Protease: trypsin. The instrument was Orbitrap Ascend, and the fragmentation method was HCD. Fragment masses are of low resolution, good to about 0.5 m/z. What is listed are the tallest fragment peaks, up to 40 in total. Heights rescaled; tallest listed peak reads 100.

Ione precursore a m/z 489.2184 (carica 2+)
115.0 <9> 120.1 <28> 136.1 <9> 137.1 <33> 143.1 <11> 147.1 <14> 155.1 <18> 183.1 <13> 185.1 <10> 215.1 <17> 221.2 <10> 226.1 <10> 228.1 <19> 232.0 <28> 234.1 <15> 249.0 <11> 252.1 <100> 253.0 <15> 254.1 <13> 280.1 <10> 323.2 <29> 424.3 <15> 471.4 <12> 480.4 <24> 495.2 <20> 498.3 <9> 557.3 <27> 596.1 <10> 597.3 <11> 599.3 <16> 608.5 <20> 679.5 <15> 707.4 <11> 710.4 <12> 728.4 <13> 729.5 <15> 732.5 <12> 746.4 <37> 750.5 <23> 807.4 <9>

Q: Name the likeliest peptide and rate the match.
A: AC(+57.02)FTMDPK(+8.01)
Match confidence: near certain
Other candidates: n/a

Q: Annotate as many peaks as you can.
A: 155.1 is y1 +K(+8.01), 252.1 is y2 +P, 498.3 is y4 +MD, 599.3 is y5 +T, 746.4 is y6 +F, 232.0 is b2 +AC(+57.02), 137.1 is y1-H2O, 234.1 is y2-H2O, 480.4 is precursor-H2O++, 120.1 is imm. F

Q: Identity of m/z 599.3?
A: The ion at m/z 599.3 is y5, corresponding to the last 5 residues (TMDPK), charge 1+.

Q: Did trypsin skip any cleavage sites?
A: Missed sites: 0.

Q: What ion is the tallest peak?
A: m/z 252.1 is assigned as y2, that is, the last 2 residues (PK), charge 1+.

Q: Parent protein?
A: Valine--tRNA ligase (VARS1, P26640), residues 443 to 450.